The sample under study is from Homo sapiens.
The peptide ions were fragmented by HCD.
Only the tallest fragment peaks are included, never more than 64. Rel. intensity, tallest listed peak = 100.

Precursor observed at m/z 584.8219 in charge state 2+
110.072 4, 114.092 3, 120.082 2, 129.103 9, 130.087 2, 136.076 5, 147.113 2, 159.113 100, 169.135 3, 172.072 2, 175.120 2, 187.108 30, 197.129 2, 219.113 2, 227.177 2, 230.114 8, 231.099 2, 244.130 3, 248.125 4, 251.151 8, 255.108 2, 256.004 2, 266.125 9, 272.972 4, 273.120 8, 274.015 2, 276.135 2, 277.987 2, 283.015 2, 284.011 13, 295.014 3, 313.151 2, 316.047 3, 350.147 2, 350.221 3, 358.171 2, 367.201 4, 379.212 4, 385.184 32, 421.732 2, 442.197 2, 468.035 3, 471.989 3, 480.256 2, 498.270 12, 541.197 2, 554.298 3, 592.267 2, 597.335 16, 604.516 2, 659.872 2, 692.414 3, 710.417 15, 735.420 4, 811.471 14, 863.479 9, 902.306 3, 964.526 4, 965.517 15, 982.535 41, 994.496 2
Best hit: SVGNTLVLHQT
Posterior probability: 99%
PTMs: none
Intensity explained: 76%
Backbone bonds with an ion: 8 of 10
Observed mass: 1167.629 Da
Residues whose order the peaks leave open: S1-V2, Q10-T11
Ions assigned: 248.125 is y2, 385.184 is y3, 498.270 is y4, 597.335 is y5, 710.417 is y6, 811.471 is y7, 982.535 is y9, 187.108 is b2, 244.130 is b3, 358.171 is b4, 230.114 is y2-H2O, 231.099 is y2-NH3, 480.256 is y4-H2O, 692.414 is y6-H2O, 964.526 is y9-H2O, 965.517 is y9-NH3, 442.197 is b5-NH3, 554.298 is b6-H2O, 159.113 is a2, 172.072 is GN internal, 251.151 is LH internal, 255.108 is GNT-H2O internal, 266.125 is HQ internal, 273.120 is GNT internal, 350.221 is VLH internal, 379.212 is LHQ internal, 110.072 is imm(H)